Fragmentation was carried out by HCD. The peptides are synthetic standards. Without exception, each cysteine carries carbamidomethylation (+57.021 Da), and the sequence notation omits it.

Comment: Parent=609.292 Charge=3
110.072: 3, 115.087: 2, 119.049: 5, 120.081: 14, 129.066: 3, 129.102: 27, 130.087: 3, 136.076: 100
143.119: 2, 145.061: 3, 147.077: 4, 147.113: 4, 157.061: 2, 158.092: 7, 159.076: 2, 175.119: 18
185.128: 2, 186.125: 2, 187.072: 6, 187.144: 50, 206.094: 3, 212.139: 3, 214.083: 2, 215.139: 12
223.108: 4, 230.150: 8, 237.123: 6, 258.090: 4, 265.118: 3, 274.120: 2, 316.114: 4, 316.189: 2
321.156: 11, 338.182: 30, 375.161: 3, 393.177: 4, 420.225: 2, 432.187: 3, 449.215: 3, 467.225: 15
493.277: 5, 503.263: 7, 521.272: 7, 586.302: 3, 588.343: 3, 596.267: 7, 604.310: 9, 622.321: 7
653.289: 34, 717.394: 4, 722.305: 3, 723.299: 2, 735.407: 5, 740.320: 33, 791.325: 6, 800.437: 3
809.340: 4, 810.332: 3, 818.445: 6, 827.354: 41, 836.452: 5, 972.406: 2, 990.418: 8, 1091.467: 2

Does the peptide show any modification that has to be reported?
No, there is none to report.

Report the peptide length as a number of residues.
It has 16 residues.

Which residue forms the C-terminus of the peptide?
Arginine, written R.

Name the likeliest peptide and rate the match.
TLTKGSFTYSSGEEYR - 99%

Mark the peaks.
136.08 = imm. Y; 187.14 = a2; 827.35 = y7; 653.29 = y5; 740.32 = y6; 338.18 = y2; 175.12 = y1; 467.23 = y3; 120.08 = imm. F; 215.14 = b2; 321.16 = y2-NH3; 990.42 = y8; 230.15 = internal TK; 158.09 = y1-NH3; 596.27 = y4; 818.45 = b8-H2O; 237.12 = internal TY-CO; 187.07 = internal GE; 836.45 = b8; 735.41 = b7; 809.34 = y7-H2O; 393.18 = internal GSFT; 316.11 = internal GEE; 717.39 = b7-H2O; 145.06 = internal GS; 212.14 = internal TK-H2O; 810.33 = y7-NH3; 722.31 = y6-H2O; 265.12 = internal TY; 449.22 = y3-H2O; 723.30 = y6-NH3; 159.08 = internal GE-CO; 1091.47 = y9; 316.19 = b3; 420.23 = internal KGSF; 972.41 = y8-H2O; 186.13 = internal KG

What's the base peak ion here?
The m/z 136.076 peak is imm. Y, meaning the immonium ion of tyrosine.

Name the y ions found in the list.
y1, y2, y3, y4, y5, y6, y7, y8 and y9.